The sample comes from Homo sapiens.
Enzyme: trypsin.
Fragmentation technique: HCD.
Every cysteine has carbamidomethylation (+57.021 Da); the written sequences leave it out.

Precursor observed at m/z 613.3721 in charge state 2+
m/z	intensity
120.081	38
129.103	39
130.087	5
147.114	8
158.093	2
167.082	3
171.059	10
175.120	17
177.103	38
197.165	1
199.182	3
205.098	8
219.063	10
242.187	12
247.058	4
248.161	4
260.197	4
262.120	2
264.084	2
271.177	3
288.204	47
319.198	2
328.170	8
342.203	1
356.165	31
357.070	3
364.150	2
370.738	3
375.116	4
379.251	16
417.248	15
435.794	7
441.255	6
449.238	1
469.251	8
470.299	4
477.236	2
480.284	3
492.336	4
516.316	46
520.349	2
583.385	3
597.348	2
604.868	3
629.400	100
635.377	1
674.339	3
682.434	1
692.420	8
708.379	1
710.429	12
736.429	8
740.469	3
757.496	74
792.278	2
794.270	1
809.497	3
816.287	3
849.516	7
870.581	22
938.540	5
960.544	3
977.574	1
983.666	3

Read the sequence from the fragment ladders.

Precursor m/z 613.3721 at 2+ works out to 1224.730 Da neutral mass.

y series | from C-terminus | start H2O + H+ (19.018):
y1 175.120: +156.102 = R
y2 288.204: +113.084 = L/I
y3 417.248: +129.044 = E
y4 516.316: +99.068 = V
y5 629.400: +113.084 = L/I
y6 757.496: +128.096 = K
y7 870.581: +113.085 = L/I
y8 983.666: +113.085 = L/I
Last y -> MH+ (whole peptide): 242.07 = a gap of unknown composition

The b series is read from the N-terminus and starts from a proton (1.007):
b ion 356.165: +355.158 = a gap of unknown composition
b ion 469.251: +113.086 = L/I
b ion 597.348: +128.097 = K
b ion 710.429: +113.081 = L/I
b ion 809.497: +99.068 = V
b ion 938.540: +129.043 = E
From the end of the b ladder to the whole peptide (MH+, less water): 269.19 = perhaps L/I + R (order unknown)

So far the sequence reads (242.07 Da)LLKLVELR, with masses in place of the unread parts. L = Leu or Ile.

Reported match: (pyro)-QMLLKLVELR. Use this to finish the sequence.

The gap of 242.07 is (pyro)-QM, calculated 242.073.
Its calculated mass is 1224.726 Da, and the precursor gives 1224.730.

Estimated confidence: almost certain
Annotation:
158.093	y1-NH3
175.120	y1
242.187	LK internal
271.177	y2-NH3
288.204	y2
328.170	a3
342.203	LVE internal
356.165	b3
370.738	y6-NH3(2+)
379.251	y6(2+)
417.248	y3
435.794	y7(2+)
441.255	a4
469.251	b4
470.299	KLVE internal
492.336	y8(2+)
516.316	y4
597.348	b5
629.400	y5
682.434	a6
692.420	b6-H2O
710.429	b6
740.469	y6-NH3
757.496	y6
809.497	b7
870.581	y7
938.540	b8
983.666	y8